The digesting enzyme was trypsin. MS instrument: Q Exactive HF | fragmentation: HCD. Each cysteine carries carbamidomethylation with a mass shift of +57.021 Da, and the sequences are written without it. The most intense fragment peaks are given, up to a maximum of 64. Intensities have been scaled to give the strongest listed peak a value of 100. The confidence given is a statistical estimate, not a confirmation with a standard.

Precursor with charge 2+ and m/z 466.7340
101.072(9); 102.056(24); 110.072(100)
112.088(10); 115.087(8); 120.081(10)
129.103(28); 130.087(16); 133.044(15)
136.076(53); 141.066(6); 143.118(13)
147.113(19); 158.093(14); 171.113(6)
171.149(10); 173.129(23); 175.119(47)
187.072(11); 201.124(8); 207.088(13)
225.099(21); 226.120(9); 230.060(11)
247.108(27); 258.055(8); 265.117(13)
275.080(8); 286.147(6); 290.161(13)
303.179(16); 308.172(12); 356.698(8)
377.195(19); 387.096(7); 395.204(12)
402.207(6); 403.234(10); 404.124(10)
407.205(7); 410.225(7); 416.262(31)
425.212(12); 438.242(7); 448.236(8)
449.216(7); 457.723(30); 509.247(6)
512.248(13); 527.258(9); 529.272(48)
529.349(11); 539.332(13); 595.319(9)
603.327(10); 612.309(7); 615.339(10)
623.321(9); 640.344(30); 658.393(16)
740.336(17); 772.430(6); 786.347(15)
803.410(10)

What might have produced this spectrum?
CNEILGAR [0.99]

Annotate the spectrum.
102.056 is Imm-E, 112.088 is Imm-R-NH3, 133.044 is a1, 158.093 is y1-NH3, 175.119 is y1, 258.055 is b2-NH3, 275.080 is b2, 286.147 is y3-NH3, 303.179 is y3, 387.096 is b3-NH3, 404.124 is b3, 416.262 is y4, 457.723 is parent-H2O^2+, 529.349 is y5, 658.393 is y6, 740.336 is b7-H2O, 772.430 is y7